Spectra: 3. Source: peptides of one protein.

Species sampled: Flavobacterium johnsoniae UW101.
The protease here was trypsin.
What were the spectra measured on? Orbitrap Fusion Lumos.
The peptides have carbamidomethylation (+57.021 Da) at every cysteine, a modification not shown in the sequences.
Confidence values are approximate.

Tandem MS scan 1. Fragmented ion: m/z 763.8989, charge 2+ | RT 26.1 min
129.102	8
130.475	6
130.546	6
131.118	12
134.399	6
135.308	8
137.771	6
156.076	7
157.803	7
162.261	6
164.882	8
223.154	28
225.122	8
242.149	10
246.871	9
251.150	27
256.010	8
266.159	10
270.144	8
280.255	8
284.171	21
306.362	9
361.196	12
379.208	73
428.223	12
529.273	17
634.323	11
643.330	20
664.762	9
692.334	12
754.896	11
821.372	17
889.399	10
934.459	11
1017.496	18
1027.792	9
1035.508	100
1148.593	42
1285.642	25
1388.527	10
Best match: LQHITLEYTGSHK, 99%
Fragment ions: 129.102 y1-18, 223.154 internal-HI-28, 225.122 b2-17, 242.149 b2, 251.150 internal-HI, 266.159 y2-18, 284.171 y2, 361.196 b3-18, 379.208 b3, 428.223 y4, 529.273 y5, 634.323 y11-18^2, 643.330 y11^2, 692.334 y6, 754.896 precursor-18^2, 821.372 y7, 934.459 y8, 1017.496 y9-18, 1035.508 y9, 1148.593 y10, 1285.642 y11

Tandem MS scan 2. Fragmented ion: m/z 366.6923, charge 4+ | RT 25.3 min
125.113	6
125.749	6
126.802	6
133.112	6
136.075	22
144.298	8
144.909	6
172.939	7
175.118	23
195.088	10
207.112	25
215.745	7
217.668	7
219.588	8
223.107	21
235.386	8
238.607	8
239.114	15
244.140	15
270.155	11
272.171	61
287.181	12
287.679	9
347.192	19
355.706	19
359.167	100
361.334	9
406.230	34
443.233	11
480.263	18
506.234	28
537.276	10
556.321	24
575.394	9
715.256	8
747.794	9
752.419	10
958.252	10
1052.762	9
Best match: RSDFFTHIRER, 99%
Fragment ions: 175.118 y1, 239.114 internal-TH, 244.140 b2, 347.192 y5-17^2, 355.706 y5^2, 359.167 b3, 406.230 y6^2, 443.233 y3-17, 506.234 b4, 556.321 y4-17

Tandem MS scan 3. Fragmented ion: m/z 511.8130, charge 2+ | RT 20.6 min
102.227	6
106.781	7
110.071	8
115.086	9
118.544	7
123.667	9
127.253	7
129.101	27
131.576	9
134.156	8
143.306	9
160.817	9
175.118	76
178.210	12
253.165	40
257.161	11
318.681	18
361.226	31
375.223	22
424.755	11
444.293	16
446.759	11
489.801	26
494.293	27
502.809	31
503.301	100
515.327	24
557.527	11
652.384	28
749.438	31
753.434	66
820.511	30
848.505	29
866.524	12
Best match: LRTHAGIVR, 99%
Fragment ions: 110.071 imm. H, 175.118 y1, 253.165 b2-17, 257.161 y2-17, 318.681 b6^2, 375.223 b7^2, 424.755 b8^2, 444.293 y4, 446.759 y8-17^2, 502.809 precursor-18^2, 503.301 precursor-17^2, 515.327 y5, 652.384 y6, 749.438 b7, 753.434 y7, 820.511 a8, 848.505 b8

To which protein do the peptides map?
Magnesium transport protein CorA (corA, A5FE26).

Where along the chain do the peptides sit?
LQHITLEYTGSHK (12-24), RSDFFTHIRER (144-154), LRTHAGIVR (155-163).

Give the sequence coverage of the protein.
33 of its 357 residues (9%).